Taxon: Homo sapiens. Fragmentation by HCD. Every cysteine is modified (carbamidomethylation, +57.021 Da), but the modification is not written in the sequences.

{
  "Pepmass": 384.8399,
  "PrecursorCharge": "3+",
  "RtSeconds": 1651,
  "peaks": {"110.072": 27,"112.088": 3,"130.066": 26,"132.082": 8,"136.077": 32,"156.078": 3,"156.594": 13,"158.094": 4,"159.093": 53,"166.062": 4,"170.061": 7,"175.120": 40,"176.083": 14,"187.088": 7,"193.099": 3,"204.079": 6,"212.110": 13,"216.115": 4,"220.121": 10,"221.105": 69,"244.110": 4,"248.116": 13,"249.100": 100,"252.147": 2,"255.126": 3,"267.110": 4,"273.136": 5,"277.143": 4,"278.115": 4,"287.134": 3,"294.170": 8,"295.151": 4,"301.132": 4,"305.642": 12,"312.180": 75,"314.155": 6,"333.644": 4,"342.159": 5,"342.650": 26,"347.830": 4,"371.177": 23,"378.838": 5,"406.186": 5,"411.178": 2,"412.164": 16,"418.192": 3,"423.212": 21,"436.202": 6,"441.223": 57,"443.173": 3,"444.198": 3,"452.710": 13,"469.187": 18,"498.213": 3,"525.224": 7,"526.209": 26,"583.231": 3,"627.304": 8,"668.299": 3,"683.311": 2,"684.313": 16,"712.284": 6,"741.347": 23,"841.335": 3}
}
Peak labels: y(1) 175.120; y(2) 312.180; y(2) 2+ 156.594; y(3) 441.223; y(4) 627.304; y(4) 2+ 314.155; y(6) 741.347; y(6) 2+ 371.177; y(7) 2+ 452.710; y(8) 3+ 347.830; b(2) 249.100; b(3) 412.164; b(4) 469.187; b(5) 526.209; b(6) 712.284; b(7) 841.335; y(1)-NH3 158.094; y(2)-H2O 294.170; y(2)-NH3 295.151; y(3)-H2O 423.212; y(3)-H2O 2+ 212.110; y(4)-NH3 2+ 305.642; y(7)-NH3 2+ 444.198; a(2) 221.105; a(5) 498.213; p-H2O 3+ 378.838; internal GW-CO 216.115; internal GW 244.110; internal EH 267.110; internal HY-CO 273.136; internal YGG 278.115; internal HY 301.132; Imm-H 110.072; Imm-R-NH3 112.088; Imm-Y 136.077; Imm-W 159.093
Putative IDs:
1. (-17.03)-QHYGGWEHR	almost certain
Formula: C52H65N17O14 | Theoretical neutral mass: 1151.4897 Da | Precursor error: +7.1 ppm | Intensity explained: 78% | Bonds covered: 8 of 8 | Protein's organism: Homo sapiens | Precursor neutral mass: 1151.498 Da